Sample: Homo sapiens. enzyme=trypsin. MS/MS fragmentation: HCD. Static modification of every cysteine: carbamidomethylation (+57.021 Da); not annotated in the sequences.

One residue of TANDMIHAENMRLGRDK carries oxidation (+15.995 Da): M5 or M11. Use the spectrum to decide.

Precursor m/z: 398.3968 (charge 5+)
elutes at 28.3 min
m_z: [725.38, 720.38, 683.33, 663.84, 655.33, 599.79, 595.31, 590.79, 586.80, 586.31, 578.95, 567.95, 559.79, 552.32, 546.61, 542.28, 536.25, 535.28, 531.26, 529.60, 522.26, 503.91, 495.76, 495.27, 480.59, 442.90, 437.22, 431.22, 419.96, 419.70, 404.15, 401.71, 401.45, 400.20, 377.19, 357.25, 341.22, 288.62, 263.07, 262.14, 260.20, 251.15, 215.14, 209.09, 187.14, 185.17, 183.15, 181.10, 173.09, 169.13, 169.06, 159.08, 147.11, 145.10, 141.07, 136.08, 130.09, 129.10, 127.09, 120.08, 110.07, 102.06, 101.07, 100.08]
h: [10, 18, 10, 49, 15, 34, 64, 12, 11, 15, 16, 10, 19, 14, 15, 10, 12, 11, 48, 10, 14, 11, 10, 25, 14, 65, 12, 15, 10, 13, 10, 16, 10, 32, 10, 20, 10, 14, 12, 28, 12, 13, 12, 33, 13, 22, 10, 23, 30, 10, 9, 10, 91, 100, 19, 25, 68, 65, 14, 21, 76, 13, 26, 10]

The site that agrees with y11+++ at 442.90, y10++ at 595.31 and y11++ at 663.84 is M5 and not M11. The modification sits at M5, so the peptide is TANDM(ox)IHAENMRLGRDK.

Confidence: 99%
Peak identities: 102.06 (immonium E), 110.07 (immonium H), 129.10 (y1-H2O), 130.09 (y1-NH3), 145.10 (a2), 147.11 (y1), 173.09 (b2), 251.15 (int(IH)), 262.14 (y2), 263.07 (int(DM(ox))), 442.90 (y11+++), 480.59 (y12+++), 495.27 (y8++), 529.60 (y13+++), 559.79 (y9++), 567.95 (y14+++), 586.31 (y10-H2O++), 586.80 (y10-NH3++), 595.31 (y10++), 655.33 (y11-NH3++), 663.84 (y11++), 720.38 (y12++)